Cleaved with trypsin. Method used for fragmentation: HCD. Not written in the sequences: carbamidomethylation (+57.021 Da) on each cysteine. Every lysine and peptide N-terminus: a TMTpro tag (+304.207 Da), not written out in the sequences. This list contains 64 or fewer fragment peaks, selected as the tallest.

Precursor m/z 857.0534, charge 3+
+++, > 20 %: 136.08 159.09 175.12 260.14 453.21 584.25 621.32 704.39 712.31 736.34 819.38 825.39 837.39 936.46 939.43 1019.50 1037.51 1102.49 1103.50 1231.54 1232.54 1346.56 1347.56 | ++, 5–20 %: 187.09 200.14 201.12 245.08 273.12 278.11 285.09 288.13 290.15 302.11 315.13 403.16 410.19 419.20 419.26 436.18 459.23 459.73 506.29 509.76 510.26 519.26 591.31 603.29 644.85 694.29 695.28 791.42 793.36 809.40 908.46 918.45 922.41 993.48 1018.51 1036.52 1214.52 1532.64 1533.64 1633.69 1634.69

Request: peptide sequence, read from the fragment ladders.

The precursor's neutral mass is 2568.138 Da, given m/z 857.0534 and charge 3+.

y fragments, read from the C-terminus, starting with one water and one proton (19.018):
y1 175.12: +156.10 = R
y2 290.15: +115.03 = D
y3 453.21: +163.06 = Y
y4 584.25: +131.04 = M
y5 712.31: +128.06 = Q
y6 825.39: +113.08 = L/I
y7 939.43: +114.04 = N
y8 1102.49: +163.06 = Y
y9 1231.54: +129.05 = E
y10 1346.56: +115.02 = D
y11 1532.64: +186.08 = W
y12 1633.69: +101.05 = T
Between the last y ion and the whole peptide (MH+): 935.46 = a gap that this step does not resolve

Here is the b series, read from the N-terminus and starting from a proton (1.007):
b1 419.26: +418.25 = N with the terminal +304.21
b2 506.29: +87.03 = S
b3 621.32: +115.03 = D
b4 736.34: +115.02 = D
b5 837.39: +101.05 = T
b6 936.46: +99.07 = V
b7 1037.51: +101.05 = T

Peptide match NSDDTVTWDEYNIQMYDR; calc. mass 2568.140 Da. These steps cannot tell L from I.

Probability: 99%
Matched peaks: 136.08 immonium Y, 159.09 immonium W, 175.12 y1, 201.12 int TV, 245.08 int DE, 260.14 int TW-CO, 273.12 y2-NH3, 278.11 int YN, 288.13 int TW, 290.15 y2, 302.11 int WD, 403.16 int TWD, 419.26 b1, 436.18 y3-NH3, 453.21 y3, 506.29 b2, 519.26 int YNIQ, 584.25 y4, 621.32 b3, 694.29 y5-H2O, 695.28 y5-NH3, 712.31 y5, 736.34 b4, 809.40 a5, 819.38 b5-H2O, 825.39 y6, 837.39 b5, 908.46 a6, 918.45 b6-H2O, 922.41 y7-NH3, 936.46 b6, 939.43 y7, 1019.50 b7-H2O, 1037.51 b7, 1102.49 y8, 1103.50 y8 isotope, 1214.52 y9-NH3, 1231.54 y9, 1232.54 y9 isotope, 1346.56 y10, 1347.56 y10 isotope, 1532.64 y11, 1533.64 y11 isotope, 1633.69 y12